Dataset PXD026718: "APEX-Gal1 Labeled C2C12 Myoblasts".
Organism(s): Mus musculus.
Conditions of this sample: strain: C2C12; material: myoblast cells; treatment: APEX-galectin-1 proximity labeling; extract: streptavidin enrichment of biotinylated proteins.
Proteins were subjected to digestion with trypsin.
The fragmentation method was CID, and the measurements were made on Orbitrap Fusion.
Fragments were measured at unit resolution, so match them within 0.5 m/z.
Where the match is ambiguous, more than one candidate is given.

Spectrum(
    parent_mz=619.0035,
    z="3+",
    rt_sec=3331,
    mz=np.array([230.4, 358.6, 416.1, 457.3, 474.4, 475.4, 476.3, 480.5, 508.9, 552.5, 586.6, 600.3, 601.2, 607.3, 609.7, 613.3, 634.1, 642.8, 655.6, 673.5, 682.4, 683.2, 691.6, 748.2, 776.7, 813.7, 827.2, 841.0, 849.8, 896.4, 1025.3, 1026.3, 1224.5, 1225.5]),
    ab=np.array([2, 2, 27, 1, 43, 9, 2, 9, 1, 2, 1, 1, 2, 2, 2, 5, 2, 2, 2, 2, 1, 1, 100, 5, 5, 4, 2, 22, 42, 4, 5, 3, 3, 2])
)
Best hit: [+229.1629]-KK[+229.1629]DEGSYDLGER (90%); alternatively K[+229.1629]K[+229.1629]DEGSYDLGER (5%)
PTMs: a TMT 6/10/11-plex tag on the N-terminus and a TMT 6/10/11-plex tag on K2
Molecular formula: C74[13C]8H133N19[15N]2O27
Theoretical neutral mass: 1853.9889 Da
Error: -0.1 ppm
Explained intensity: 76%
Backbone bonds with an ion: 6 of 11
From protein: Syndecan-2 (Sdc2, P43407)
Protein positions: 174-185
Species: Mus musculus
Neutral mass: 1853.989 Da
Stretches of unproven order: K1-D3, G5-D8
Explained peaks, assuming the first: b3(2+) at 416.1 | y4 at 474.4 | y4 M+1 at 475.4 | b4(2+) at 480.5 | precursor-H2O(3+) at 613.3 | b8(2+) at 691.6 | b9(2+) at 748.2 | b10(2+) at 776.7 | b3-NH3 at 813.7 | b11(2+) at 841.0 | y8 at 896.4 | y9 at 1025.3 | y9 M+1 at 1026.3